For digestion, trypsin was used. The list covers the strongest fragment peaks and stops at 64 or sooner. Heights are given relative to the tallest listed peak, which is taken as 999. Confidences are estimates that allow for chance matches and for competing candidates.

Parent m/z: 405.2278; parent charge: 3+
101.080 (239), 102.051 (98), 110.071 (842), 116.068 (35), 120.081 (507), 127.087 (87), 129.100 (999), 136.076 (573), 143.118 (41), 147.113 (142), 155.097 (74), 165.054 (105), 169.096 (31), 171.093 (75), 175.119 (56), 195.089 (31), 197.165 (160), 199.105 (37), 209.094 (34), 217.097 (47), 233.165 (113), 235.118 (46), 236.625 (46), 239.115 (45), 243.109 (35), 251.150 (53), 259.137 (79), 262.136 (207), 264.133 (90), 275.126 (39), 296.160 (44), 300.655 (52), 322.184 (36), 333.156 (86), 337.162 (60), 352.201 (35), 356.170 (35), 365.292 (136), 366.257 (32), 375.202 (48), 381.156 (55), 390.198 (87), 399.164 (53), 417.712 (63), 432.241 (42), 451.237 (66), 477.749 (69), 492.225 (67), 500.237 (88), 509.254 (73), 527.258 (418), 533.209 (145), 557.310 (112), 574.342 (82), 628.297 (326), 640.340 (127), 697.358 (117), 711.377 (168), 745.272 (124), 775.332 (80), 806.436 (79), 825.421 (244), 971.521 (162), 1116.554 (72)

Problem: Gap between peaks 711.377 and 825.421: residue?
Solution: The gap is 114.044, which matches asparagine (N), residue mass 114.043.

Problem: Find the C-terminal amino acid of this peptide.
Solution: That is lysine (K).

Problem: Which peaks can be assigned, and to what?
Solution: 110.071 = immonium H | 120.081 = immonium F | 147.113 = y1 | 264.133 = y4(2+) | 333.156 = int. FNA | 375.202 = int. IFN | 390.198 = y3 | 527.258 = y4 | 557.310 = b5-NH3 | 640.340 = y5 | 711.377 = y6 | 825.421 = y7

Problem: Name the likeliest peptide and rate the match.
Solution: KIFNAIHENK
P(correct): 99%

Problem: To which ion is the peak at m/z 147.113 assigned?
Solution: The peak at m/z 147.113 is y1: the last residue (K), charge 1+.

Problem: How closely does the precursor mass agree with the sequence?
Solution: The expected m/z is 405.2278, making the error +0.1 ppm.

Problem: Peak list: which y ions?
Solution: y1, y3, y4, y5, y6 and y7.